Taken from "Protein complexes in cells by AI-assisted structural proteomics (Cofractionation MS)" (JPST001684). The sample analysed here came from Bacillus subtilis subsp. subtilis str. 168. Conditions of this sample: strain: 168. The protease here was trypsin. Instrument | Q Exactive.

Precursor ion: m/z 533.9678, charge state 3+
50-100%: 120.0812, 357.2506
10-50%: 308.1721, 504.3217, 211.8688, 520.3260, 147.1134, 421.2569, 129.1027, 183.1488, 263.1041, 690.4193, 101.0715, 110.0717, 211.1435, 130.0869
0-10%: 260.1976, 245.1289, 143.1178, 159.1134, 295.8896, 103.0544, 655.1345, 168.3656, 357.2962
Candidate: GIHLVFDQSVFPLK
Estimated probability: 99%
Modifications: none
Formula: C77H118N18O19
Bonds covered: 8 of 13
Protein's organism: Bacillus subtilis
Neutral mass: 1598.882 Da
Residues the ladder does not order: G1-H3, F6-Q8, S9-V10
Annotation:
* 147.11 = y1
* 260.20 = y2
* 357.25 = y3
* 504.32 = y4
* 690.42 = y6
* 308.17 = b3
* 421.26 = b4
* 520.33 = b5
* 129.10 = y1-H2O
* 130.09 = y1-NH3
* 143.12 = a2
* 183.15 = internal-PL-CO
* 211.14 = internal-PL
* 245.13 = internal-FP
* 263.10 = internal-FD
* 101.07 = immonium Q
* 110.07 = immonium H
* 120.08 = immonium F